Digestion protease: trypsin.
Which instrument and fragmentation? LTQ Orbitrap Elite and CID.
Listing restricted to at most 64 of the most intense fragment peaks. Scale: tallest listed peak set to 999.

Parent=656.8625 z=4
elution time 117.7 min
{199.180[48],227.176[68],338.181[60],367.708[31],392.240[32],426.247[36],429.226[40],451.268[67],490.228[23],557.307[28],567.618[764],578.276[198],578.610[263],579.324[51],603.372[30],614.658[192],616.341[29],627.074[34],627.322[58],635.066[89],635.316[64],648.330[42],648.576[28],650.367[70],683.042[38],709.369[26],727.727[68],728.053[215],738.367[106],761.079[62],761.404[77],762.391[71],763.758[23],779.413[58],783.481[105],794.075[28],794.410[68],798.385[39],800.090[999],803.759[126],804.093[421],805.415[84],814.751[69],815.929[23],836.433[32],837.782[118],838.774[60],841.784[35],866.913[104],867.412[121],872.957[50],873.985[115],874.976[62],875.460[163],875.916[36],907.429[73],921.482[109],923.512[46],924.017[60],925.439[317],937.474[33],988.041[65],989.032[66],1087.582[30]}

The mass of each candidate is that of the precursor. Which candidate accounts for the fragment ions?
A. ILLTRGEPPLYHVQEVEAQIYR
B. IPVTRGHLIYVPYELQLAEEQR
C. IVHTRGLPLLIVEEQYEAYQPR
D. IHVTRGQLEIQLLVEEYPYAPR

Option A, ILLTRGEPPLYHVQEVEAQIYR. Matched b and y fragment ions: 18 for A, 1 for B, 3 for C and 4 for D.

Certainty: 99%
Fragment matches: y2 = 338.181, y3 = 451.268, y4 = 579.324, y5 = 650.367, y6 = 779.413, y14++ = 872.957, y15++ = 921.482, y15+++ = 614.658, y19+++ = 762.391, y20+++ = 800.090, y21+++ = 837.782, b2 = 227.176, b7 = 783.481, b7++ = 392.240, b15++ = 873.985, b16++ = 923.512, b17++ = 988.041, b19++ = 1087.582, y6-H2O = 761.404, y13-NH3++ = 815.929, a2 = 199.180, b16++ iso1 = 924.017